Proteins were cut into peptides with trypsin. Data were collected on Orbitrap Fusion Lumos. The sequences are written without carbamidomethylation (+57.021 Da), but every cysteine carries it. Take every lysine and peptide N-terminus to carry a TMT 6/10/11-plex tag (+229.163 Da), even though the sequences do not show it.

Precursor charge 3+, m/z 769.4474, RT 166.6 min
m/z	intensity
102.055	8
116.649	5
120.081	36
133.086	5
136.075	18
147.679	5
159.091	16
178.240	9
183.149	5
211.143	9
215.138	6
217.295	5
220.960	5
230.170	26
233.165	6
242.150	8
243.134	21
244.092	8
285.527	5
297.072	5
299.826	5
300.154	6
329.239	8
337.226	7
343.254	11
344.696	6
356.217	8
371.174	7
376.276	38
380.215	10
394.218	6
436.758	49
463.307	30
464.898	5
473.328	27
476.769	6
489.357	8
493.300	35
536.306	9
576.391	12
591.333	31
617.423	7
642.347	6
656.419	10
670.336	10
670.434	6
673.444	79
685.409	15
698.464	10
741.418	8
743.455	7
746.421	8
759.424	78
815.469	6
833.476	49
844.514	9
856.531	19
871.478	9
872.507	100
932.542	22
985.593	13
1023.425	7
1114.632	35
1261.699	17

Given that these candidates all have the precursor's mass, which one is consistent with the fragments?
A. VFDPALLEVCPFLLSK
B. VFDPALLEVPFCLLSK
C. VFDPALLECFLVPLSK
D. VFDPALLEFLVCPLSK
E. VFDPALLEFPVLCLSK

VFDPALLEFLVCPLSK (D).

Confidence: near certain, 99%
Marked peaks:
- 376.276: y(1)
- 463.307: y(2)
- 576.391: y(3)
- 673.444: y(4)
- 337.226: y(4)++
- 833.476: y(5)
- 932.542: y(6)
- 329.239: b(1)
- 591.333: b(3)
- 759.424: b(5)
- 872.507: b(6)
- 985.593: b(7)
- 1114.632: b(8)
- 1261.699: b(9)
- 656.419: y(4)-NH3
- 815.469: y(5)-H2O
- 741.418: b(5)-H2O
- 844.514: a(6)
- 183.149: int PL-CO
- 211.143: int PL
- 215.138: int LE-CO
- 243.134: int LE
- 356.217: int LLE
- 371.174: int CPL
- 102.055: E immonium
- 120.081: F immonium
- 230.170: intact tag